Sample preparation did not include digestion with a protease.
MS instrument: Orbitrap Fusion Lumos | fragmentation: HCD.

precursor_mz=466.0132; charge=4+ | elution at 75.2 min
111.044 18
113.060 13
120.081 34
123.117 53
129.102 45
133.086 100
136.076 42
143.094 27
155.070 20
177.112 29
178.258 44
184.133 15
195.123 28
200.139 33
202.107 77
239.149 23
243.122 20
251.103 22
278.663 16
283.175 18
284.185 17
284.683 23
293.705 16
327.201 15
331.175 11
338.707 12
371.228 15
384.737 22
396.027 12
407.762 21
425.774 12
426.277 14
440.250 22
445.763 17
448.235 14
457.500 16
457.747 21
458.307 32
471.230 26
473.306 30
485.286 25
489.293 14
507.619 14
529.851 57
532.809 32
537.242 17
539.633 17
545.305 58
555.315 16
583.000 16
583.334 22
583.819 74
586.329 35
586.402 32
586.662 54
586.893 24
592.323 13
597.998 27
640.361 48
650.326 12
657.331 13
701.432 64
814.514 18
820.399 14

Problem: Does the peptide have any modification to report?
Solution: No modification to report.

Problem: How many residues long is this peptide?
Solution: Peptide length = 16 residues.

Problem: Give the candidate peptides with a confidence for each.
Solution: NLNDRLASYLDKVRAL (secure, 99%)

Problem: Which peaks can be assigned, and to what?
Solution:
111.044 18 ?
113.060 13 ?
120.081 34 ?
123.117 53 ?
129.102 45 ?
133.086 100 ?
136.076 42 imm Y
143.094 27 ?
155.070 20 ?
177.112 29 ?
178.258 44 ?
184.133 15 ?
195.123 28 ?
200.139 33 a(2)
202.107 77 ?
239.149 23 ?
243.122 20 ?
251.103 22 ?
278.663 16 ?
283.175 18 ?
284.185 17 ?
284.683 23 ?
293.705 16 y(5)²⁺
327.201 15 ?
331.175 11 ?
338.707 12 ?
371.228 15 ?
384.737 22 ?
396.027 12 ?
407.762 21 y(7)²⁺
425.774 12 ?
426.277 14 ?
440.250 22 ?
445.763 17 ?
448.235 14 ?
457.500 16 ?
457.747 21 ?
458.307 32 y(4)
471.230 26 ?
473.306 30 ?
485.286 25 ?
489.293 14 y(8)²⁺
507.619 14 ?
529.851 57 ?
532.809 32 y(9)²⁺
537.242 17 ?
539.633 17 ?
545.305 58 y(14)³⁺
555.315 16 ?
583.000 16 y(15)³⁺
583.334 22 y(15)³⁺ iso1
583.819 74 ?
586.329 35 ?
586.402 32 y(5)
586.662 54 ?
586.893 24 ?
592.323 13 ?
597.998 27 ?
640.361 48 ?
650.326 12 ?
657.331 13 ?
701.432 64 y(6)
814.514 18 y(7)
820.399 14 ?